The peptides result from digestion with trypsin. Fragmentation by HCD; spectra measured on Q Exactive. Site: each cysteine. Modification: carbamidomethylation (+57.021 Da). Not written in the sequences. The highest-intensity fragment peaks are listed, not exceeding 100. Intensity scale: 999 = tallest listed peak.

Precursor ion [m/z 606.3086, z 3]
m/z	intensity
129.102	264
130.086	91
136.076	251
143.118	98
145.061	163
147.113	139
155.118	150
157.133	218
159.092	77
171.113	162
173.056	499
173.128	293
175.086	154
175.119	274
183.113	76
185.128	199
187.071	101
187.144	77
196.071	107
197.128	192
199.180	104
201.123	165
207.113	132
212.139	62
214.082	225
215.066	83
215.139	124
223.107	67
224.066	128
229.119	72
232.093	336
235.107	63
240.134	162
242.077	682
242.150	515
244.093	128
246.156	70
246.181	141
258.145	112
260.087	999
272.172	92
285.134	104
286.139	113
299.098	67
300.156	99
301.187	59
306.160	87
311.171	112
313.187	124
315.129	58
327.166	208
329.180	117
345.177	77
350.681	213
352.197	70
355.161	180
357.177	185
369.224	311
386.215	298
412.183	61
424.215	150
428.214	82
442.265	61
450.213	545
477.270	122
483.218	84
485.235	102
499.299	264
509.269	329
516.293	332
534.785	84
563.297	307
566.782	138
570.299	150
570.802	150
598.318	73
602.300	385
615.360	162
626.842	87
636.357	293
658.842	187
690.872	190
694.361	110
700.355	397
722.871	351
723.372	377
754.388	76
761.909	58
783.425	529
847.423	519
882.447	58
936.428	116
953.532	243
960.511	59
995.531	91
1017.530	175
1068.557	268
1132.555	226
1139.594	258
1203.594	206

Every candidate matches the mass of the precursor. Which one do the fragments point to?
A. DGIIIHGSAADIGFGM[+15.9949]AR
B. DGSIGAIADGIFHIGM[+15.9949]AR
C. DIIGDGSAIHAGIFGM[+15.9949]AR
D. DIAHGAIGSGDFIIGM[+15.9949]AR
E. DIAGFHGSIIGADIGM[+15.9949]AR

Option B: DGSIGAIADGIFHIGM[+15.9949]AR. Matched b and y ions stand at 5 for A, 20 for B, 4 for C, 6 for D and 11 for E.

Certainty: 0.99
Fragment matches:
- int. IG-CO, 143.12
- a2, 145.06
- int. AI-CO, 157.13
- int. IG, 171.11
- b2, 173.06
- int. SI-CO, 173.13
- y1, 175.12
- int. SI-H2O, 183.11
- int. AI, 185.13
- int. AD, 187.07
- int. SI, 201.12
- a3, 232.09
- int. GSI-H2O, 240.13
- b3-H2O, 242.08
- int. IGA, 242.15
- int. ADG, 244.09
- y2, 246.16
- int. GSI, 258.15
- b3, 260.09
- int. FH, 285.13
- int. DGI, 286.14
- int. IAD, 300.16
- int. GAIA, 313.19
- int. SIGA, 329.18
- y6^2, 350.68
- b4-H2O, 355.16
- int. IADG, 357.18
- y4-CH4SO, 386.22
- b5-H2O, 412.18
- y7^2, 424.22
- y4, 450.21
- y9-CH4SO^2, 477.27
- b6-H2O, 483.22
- y5-CH4SO, 499.30
- y9^2, 509.27
- y10-CH4SO^2, 534.79
- y5, 563.30
- y10^2, 566.78
- y11-CH4SO^2, 570.30
- y11-CH4SO^2 iso1, 570.80
- y11^2, 602.30
- y12-CH4SO^2, 626.84
- y6-CH4SO, 636.36
- y12^2, 658.84
- y14-CH4SO^2, 690.87
- y13^2, 694.36
- y6, 700.36
- y14^2, 722.87
- y14^2 iso1, 723.37
- y7-CH4SO, 783.43
- y7, 847.42
- y9-CH4SO, 953.53
- y8, 960.51
- y9, 1017.53
- y10-CH4SO, 1068.56
- y10, 1132.56
- y11-CH4SO, 1139.59
- y11, 1203.59